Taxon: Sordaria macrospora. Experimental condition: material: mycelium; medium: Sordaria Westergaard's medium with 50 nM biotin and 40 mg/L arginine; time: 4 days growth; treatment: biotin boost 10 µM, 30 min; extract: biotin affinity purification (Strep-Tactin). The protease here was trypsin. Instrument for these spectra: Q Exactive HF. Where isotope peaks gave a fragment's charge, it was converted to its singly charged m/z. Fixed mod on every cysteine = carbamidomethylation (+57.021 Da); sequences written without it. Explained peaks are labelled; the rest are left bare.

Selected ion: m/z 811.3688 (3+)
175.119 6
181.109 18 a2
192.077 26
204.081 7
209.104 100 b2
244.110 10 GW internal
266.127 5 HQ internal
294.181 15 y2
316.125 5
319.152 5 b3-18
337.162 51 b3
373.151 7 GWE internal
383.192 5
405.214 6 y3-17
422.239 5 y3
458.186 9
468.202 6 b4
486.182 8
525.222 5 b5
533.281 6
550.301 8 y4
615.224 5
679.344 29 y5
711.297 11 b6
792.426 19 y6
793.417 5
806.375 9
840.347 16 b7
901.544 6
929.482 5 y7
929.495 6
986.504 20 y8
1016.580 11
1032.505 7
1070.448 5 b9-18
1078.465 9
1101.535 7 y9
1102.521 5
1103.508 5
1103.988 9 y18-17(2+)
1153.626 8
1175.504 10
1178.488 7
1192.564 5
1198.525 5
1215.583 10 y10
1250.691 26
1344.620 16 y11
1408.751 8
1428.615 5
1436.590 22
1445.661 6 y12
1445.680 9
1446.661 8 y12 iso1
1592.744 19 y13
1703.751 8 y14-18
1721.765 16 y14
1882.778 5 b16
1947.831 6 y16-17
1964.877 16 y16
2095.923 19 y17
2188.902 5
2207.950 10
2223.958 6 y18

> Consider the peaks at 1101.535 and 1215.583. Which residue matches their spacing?
Here the gap is 114.048, a match for asparagine (N) with its residue mass of 114.043.

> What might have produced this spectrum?
- AHQMGWEFTENDGHIEQQFK - 99%

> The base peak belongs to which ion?
m/z 209.104 is labelled b2, which refers to the first 2 residues (AH), charge 1+.